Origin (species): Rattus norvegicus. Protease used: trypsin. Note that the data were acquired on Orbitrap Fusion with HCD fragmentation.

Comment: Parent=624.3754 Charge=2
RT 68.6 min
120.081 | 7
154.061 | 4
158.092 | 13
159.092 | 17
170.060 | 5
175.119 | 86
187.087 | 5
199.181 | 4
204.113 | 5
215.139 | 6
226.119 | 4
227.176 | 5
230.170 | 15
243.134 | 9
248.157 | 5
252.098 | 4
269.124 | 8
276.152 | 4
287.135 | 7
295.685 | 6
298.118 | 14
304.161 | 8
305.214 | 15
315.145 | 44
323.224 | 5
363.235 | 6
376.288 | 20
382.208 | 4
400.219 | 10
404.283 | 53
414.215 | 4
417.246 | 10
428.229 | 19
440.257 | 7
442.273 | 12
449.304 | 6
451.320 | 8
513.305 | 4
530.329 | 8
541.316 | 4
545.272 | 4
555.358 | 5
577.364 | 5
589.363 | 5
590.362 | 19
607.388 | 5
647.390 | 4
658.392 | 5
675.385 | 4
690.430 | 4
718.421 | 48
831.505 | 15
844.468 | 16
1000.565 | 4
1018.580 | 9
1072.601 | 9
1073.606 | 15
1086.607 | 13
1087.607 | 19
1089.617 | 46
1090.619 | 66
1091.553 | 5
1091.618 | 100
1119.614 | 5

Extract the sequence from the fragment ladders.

Precursor m/z 624.3754, charge 2+, neutral mass 1246.736 Da.

y ladder as read from the C-terminus, with water plus a proton (19.018) as the base:
y1 175.119: +156.101 = R
y2 304.161: +129.042 = E
y3 417.246: +113.085 = L/I
y4 530.329: +113.083 = L/I
y5 658.392: +128.063 = Q
y6 844.468: +186.076 = W
From the last y ion to the intact peptide (MH+): 403.28 = V with the terminal +304.21

The b series goes from the N-terminus, and its starting value is a proton (1.007):
b1 404.283: +403.276 = V with the terminal +304.21
b2 590.362: +186.079 = W
b3 718.421: +128.059 = Q
b4 831.505: +113.084 = L/I
From the last b ion to the whole peptide (MH+ - H2O): 398.23 = a gap, not read here

The peptide matched here is (+304.21)-VWQILER; its mass is calculated as 1246.736 Da. These steps cannot tell L from I.

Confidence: 99%
What each peak is: {"158.092": "y1-NH3", "159.092": "immonium W", "175.119": "y1", "287.135": "y2-NH3", "304.161": "y2", "305.214": "whole tag", "376.288": "a1", "400.219": "y3-NH3", "404.283": "b1", "417.246": "y3", "428.229": "internal WQI", "513.305": "y4-NH3", "530.329": "y4", "541.316": "internal WQIL", "590.362": "b2", "658.392": "y5", "690.430": "a3", "718.421": "b3", "831.505": "b4", "844.468": "y6"}